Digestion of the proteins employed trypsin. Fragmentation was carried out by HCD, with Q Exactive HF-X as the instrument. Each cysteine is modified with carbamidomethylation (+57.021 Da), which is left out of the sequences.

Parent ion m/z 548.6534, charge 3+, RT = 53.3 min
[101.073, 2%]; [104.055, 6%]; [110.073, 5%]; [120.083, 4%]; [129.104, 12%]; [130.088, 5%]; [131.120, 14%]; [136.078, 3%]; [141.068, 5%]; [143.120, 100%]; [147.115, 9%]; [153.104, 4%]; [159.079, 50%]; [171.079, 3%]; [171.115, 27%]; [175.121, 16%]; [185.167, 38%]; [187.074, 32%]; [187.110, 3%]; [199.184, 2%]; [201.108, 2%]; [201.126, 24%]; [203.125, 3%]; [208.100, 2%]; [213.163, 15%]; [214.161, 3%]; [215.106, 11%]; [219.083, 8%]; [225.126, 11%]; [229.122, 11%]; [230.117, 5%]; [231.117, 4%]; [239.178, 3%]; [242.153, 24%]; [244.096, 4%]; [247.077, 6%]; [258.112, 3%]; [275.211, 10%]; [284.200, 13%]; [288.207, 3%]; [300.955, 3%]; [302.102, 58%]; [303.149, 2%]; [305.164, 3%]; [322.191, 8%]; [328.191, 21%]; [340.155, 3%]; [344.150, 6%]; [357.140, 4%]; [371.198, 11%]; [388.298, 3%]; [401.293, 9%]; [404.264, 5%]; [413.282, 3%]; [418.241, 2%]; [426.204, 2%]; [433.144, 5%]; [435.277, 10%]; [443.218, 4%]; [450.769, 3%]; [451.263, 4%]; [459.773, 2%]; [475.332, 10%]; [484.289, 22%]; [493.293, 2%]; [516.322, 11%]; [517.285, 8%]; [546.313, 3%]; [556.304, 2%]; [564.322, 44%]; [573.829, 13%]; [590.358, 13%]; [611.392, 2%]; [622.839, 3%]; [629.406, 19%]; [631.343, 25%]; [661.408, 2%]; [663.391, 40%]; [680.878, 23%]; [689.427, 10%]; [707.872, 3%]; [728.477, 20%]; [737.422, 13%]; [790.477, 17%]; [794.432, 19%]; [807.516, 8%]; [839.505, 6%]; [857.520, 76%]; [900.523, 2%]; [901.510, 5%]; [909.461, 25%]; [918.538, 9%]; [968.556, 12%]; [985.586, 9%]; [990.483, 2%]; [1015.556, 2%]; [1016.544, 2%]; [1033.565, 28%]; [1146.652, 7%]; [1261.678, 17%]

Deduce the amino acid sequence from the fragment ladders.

The neutral mass is 1642.938 Da for the 3+ precursor at m/z 548.6534.

y series, C-terminal end first, starting from the mass of water plus a proton (19.018):
y1 147.115: +128.097 = K
y2 275.211: +128.096 = K
y3 388.298: +113.087 = L/I
y4 475.332: +87.034 = S
y5 590.358: +115.026 = D
y6 689.427: +99.069 = V
y7 790.477: +101.050 = T
y8 918.538: +128.061 = Q
y9 1033.565: +115.027 = D
y10 1146.652: +113.087 = L/I
y11 1261.678: +115.026 = D
Subtract the last y ion from the whole peptide (MH+): 382.27 = a gap, left open

b series | from N-terminus | start H+ (1.007):
b2 171.115: +170.108 = a gap, perhaps A + V, or G + L/I
b3 284.200: +113.085 = L/I

b 284.200 plus y 1261.678 differs from the neutral mass plus two protons by 99.07 = V

Together the steps give (170.108 Da)LVDLDQTVDSLKK, with each open stretch written as its mass. L is written for L/I.

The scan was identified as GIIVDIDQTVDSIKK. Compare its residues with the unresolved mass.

- GI: calculated 170.106, observed 170.108
Total: 1642.914 Da calculated, 1642.938 Da from the precursor.

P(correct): 0.99
Peak assignments: 101.073 -> imm. Q, 129.104 -> y1-H2O, 130.088 -> y1-NH3, 143.120 -> a2, 147.115 -> y1, 153.104 -> b2-H2O, 171.115 -> b2, 275.211 -> y2, 284.200 -> b3, 328.191 -> internal IVD, 344.150 -> internal DID, 388.298 -> y3, 443.218 -> internal VDID, 450.769 -> y8-H2O²⁺, 451.263 -> y8-NH3²⁺, 459.773 -> y8²⁺, 475.332 -> y4, 517.285 -> y9²⁺, 573.829 -> y10²⁺, 590.358 -> y5, 631.343 -> y11²⁺, 680.878 -> y12²⁺, 689.427 -> y6, 737.422 -> y13²⁺, 790.477 -> y7, 900.523 -> y8-H2O, 901.510 -> y8-NH3, 918.538 -> y8, 1015.556 -> y9-H2O, 1016.544 -> y9-NH3, 1033.565 -> y9, 1146.652 -> y10, 1261.678 -> y11